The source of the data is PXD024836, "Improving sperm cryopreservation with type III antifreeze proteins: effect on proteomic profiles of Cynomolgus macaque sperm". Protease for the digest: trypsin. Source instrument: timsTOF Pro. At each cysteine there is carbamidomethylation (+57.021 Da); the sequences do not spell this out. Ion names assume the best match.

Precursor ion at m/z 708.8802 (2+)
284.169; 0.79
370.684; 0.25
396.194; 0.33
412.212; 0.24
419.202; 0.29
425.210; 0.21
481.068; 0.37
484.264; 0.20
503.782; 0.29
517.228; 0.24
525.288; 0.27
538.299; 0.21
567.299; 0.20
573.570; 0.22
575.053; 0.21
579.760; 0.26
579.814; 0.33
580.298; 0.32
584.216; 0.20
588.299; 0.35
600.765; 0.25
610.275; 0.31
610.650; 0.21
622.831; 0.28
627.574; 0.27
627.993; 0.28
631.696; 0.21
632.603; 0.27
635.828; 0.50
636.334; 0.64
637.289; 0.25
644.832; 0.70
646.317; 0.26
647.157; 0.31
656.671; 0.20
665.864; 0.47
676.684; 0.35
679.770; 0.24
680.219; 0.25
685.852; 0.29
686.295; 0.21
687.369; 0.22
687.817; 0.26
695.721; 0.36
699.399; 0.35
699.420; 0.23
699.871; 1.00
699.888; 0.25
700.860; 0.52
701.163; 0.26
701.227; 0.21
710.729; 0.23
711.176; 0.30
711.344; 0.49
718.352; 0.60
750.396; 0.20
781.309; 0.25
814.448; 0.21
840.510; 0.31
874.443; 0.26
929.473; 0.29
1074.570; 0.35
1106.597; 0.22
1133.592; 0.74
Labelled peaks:
mz,ion
284.169,y2
412.212,b4-H2O
567.299,b10++
635.828,b11++
636.334,b11++ M+1
699.399,b6
699.871,precursor-H2O++
718.352,y6
874.443,y7
1074.570,y9
1133.592,b10
Rank 1: LQTSLRPAHQ[Deamidated]HK (confidence 0.40)